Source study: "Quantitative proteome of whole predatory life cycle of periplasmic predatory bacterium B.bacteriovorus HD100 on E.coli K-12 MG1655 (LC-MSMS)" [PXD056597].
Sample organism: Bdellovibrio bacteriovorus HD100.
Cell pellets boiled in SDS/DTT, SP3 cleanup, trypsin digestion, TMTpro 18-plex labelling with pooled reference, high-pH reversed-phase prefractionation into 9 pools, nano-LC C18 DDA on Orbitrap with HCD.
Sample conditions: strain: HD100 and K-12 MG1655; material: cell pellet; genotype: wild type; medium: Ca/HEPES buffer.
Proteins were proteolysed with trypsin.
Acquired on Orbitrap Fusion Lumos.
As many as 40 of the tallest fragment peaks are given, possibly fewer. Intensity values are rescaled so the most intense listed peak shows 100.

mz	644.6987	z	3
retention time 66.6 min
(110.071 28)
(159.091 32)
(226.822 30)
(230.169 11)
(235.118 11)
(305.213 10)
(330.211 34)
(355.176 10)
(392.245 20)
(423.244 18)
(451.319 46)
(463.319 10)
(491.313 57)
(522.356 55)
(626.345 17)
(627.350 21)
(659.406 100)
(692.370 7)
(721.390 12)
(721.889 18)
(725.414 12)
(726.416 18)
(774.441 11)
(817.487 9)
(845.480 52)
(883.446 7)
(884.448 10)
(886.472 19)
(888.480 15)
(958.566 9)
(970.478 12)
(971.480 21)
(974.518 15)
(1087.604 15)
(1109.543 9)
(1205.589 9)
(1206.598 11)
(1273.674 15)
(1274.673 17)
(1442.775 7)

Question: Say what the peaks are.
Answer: 110.071 (immonium H), 159.091 (immonium W), 305.213 (tag ion), 330.211 (y3++), 355.176 (int. PAW), 392.245 (b1), 423.244 (y5++), 451.319 (y1), 463.319 (a2), 491.313 (b2), 522.356 (y2), 659.406 (b4), 721.390 (y10++), 721.889 (y10++ 13C), 774.441 (y4), 817.487 (a5), 845.480 (b5), 958.566 (b6), 974.518 (y6), 1087.604 (b7), 1273.674 (b9), 1274.673 (b9 13C)

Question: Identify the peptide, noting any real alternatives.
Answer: (+304.21)-SVPAWLEADHAK(+304.21) (confidence 99%)

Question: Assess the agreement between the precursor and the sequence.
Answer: The deviation from the calculated m/z of 644.6993 is -1.0 ppm.

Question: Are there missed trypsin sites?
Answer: The peptide contains none.

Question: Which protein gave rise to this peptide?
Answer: Small ribosomal subunit protein uS4A (rpsD1, Q6MJ35), residues 168 to 179.